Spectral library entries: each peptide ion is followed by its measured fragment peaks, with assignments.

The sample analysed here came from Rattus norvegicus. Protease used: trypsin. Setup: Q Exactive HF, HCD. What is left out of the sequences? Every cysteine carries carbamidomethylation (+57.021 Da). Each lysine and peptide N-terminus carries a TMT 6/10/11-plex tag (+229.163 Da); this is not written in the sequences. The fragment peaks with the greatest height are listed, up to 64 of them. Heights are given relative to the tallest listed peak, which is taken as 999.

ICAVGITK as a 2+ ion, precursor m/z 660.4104
x 110.072 I 75
x 120.081 I 62
x 136.076 I 69
x 175.119 I 85
x 216.628 I 100
x 216.648 I 196
x 216.667 I 228
x 216.686 I 145
x 216.708 I 62
x 230.171 I 999 assignment tag ion
x 276.135 I 62
x 288.203 I 451
x 304.317 I 88
x 315.262 I 227 assignment a1
x 329.239 I 86
x 330.237 I 103
x 343.255 I 319 assignment b1
x 358.230 I 365
x 376.275 I 364 assignment y1
x 477.325 I 163 assignment y2
x 503.285 I 120 assignment b2
x 574.326 I 195 assignment b3
x 627.876 I 154
x 628.856 I 259
x 629.366 I 97
x 647.433 I 347 assignment y4
x 658.363 I 97
x 673.392 I 112 assignment b4
x 730.418 I 124 assignment b5
x 814.490 I 66
x 817.543 I 65 assignment y6
x 843.505 I 79 assignment b6
x 903.002 I 65
x 943.542 I 52
x 944.535 I 135 assignment b7
x 959.574 I 85
x 960.589 I 197
x 961.586 I 302
x 962.566 I 62
x 969.513 I 224
x 977.556 I 278 assignment y7
x 978.576 I 109
x 1090.659 I 78
x 1161.709 I 247
x 1162.681 I 425
x 1164.695 I 294
P(correct): 0.99

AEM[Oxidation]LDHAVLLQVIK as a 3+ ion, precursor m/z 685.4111
x 101.072 I 126 assignment immonium Q
x 104.053 I 175 assignment immonium M
x 110.072 I 654 assignment immonium H
x 120.081 I 618
x 133.044 I 148
x 136.076 I 290
x 175.119 I 116
x 213.087 I 116
x 218.158 I 142
x 218.181 I 129
x 226.119 I 143
x 230.114 I 238
x 230.171 I 558 assignment tag ion
x 247.129 I 128
x 248.182 I 168
x 334.161 I 138
x 343.256 I 154
x 376.276 I 968 assignment y1
x 411.204 I 109
x 426.745 I 128
x 439.744 I 268
x 456.338 I 403
x 457.735 I 355
x 463.306 I 176
x 471.733 I 849 assignment b6++
x 474.268 I 197
x 475.251 I 316
x 489.361 I 721 assignment y2
x 493.254 I 157
x 507.250 I 999 assignment b7++
x 524.785 I 217
x 542.789 I 131
x 556.786 I 896 assignment b8++
x 571.364 I 123
x 576.391 I 115
x 578.371 I 118
x 581.326 I 180
x 588.432 I 494 assignment y3
x 613.326 I 372 assignment b9++
x 637.885 I 261
x 642.404 I 105
x 648.388 I 184
x 650.321 I 181
x 652.397 I 124
x 681.451 I 358
x 682.358 I 160
x 682.883 I 122
x 683.471 I 201
x 691.423 I 156
x 699.468 I 130 assignment y4-NH3
x 716.492 I 498 assignment y4
x 733.475 I 105
x 741.398 I 158 assignment b5-CH4SO
x 746.358 I 108
x 747.903 I 127
x 763.422 I 207
x 781.443 I 317
x 805.396 I 205 assignment b5
x 828.521 I 196
x 829.576 I 425 assignment y5
x 850.401 I 124
x 854.453 I 245
x 942.660 I 354 assignment y6
x 967.539 I 123
P(correct): 0.99

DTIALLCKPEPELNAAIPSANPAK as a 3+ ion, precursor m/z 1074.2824
x 101.500 I 33
x 119.360 I 42
x 119.398 I 58
x 119.435 I 46
x 230.170 I 103 assignment tag ion
x 345.197 I 62 assignment b1
x 370.168 I 27
x 376.276 I 102 assignment y1
x 446.246 I 38 assignment b2
x 457.270 I 88 assignment y7++
x 513.810 I 25 assignment y8++
x 544.366 I 239 assignment y3
x 559.329 I 63 assignment b3
x 630.369 I 68 assignment b4
x 658.410 I 88 assignment y4
x 673.420 I 22
x 687.417 I 161 assignment b8++
x 729.447 I 39 assignment y5
x 743.451 I 86 assignment b5
x 799.964 I 19
x 800.465 I 233 assignment b10++
x 816.484 I 37 assignment y6
x 856.534 I 56 assignment b6
x 857.551 I 22
x 895.524 I 19 assignment y7-H2O
x 896.503 I 24 assignment y7-NH3
x 912.526 I 38
x 913.530 I 999 assignment y7
x 913.994 I 76
x 970.053 I 76 assignment b13++
x 1016.562 I 26 assignment b7
x 1025.065 I 19
x 1026.617 I 93 assignment y8
x 1027.075 I 101 assignment b14++
x 1062.597 I 177 assignment b15++
x 1068.278 I 48 assignment prec-H2O+++
x 1068.608 I 123 assignment prec-NH3+++
x 1084.103 I 22
x 1097.673 I 86
x 1098.114 I 386 assignment b16++
x 1103.144 I 18 assignment y17++
x 1140.668 I 25
x 1145.656 I 19 assignment b17-H2O++
x 1146.145 I 32 assignment b17-NH3++
x 1154.158 I 40
x 1154.660 I 470 assignment b17++
x 1156.129 I 66
x 1168.699 I 30 assignment y10
x 1183.161 I 33 assignment y18++
x 1239.695 I 31 assignment y19++
x 1263.550 I 17
x 1282.742 I 50 assignment y11
x 1283.723 I 20
x 1331.757 I 33 assignment y21++
x 1339.263 I 28
x 1339.721 I 43
x 1373.826 I 53 assignment b8
x 1395.816 I 24 assignment y12
x 1531.860 I 22
x 1532.355 I 58
x 1599.912 I 24 assignment b10
x 1621.920 I 56 assignment y14
x 1848.024 I 34 assignment y16
x 1848.979 I 29
P(correct): 0.99

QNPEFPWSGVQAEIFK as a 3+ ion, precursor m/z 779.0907
x 101.072 I 55 assignment immonium Q
x 120.081 I 204 assignment immonium F
x 175.119 I 81
x 200.104 I 56 assignment internal-QA
x 217.362 I 90
x 217.386 I 70
x 230.171 I 250 assignment tag ion
x 233.129 I 172
x 256.144 I 116 assignment internal-PW-CO
x 261.124 I 192
x 277.119 I 118 assignment internal-EF
x 284.140 I 126 assignment internal-PW
x 301.243 I 76
x 329.148 I 68 assignment internal-QAE
x 329.239 I 172
x 332.161 I 211
x 368.229 I 75
x 371.172 I 66 assignment internal-PWS
x 376.276 I 437 assignment y1
x 390.166 I 140
x 410.182 I 110
x 423.225 I 56
x 442.322 I 87
x 445.246 I 53
x 446.245 I 119
x 472.273 I 177 assignment b2
x 499.270 I 52
x 523.345 I 732 assignment y2
x 527.265 I 54 assignment internal-PWSGV
x 555.244 I 126
x 589.347 I 302
x 612.434 I 56
x 627.814 I 64
x 636.430 I 390 assignment y3
x 655.321 I 63 assignment internal-PWSGVQ
x 664.877 I 102
x 698.369 I 410 assignment b4
x 721.422 I 94
x 765.471 I 319 assignment y4
x 785.942 I 277
x 817.441 I 154 assignment a5
x 818.456 I 53
x 834.468 I 203
x 836.512 I 319 assignment y5
x 845.437 I 999 assignment b5
x 891.010 I 133
x 946.550 I 58 assignment y6-H2O
x 947.540 I 73 assignment y6-NH3
x 964.569 I 218 assignment y6
x 968.599 I 155
x 1100.585 I 53
x 1115.680 I 260
x 1116.637 I 58
x 1120.660 I 69 assignment y8
x 1128.561 I 85 assignment b7
x 1129.581 I 58
x 1172.702 I 51
x 1207.691 I 53 assignment y9
x 1215.610 I 60 assignment b8
x 1228.716 I 123
x 1272.626 I 117 assignment b9
x 1371.710 I 104
x 1399.814 I 66
x 1400.815 I 90
P(correct): 0.99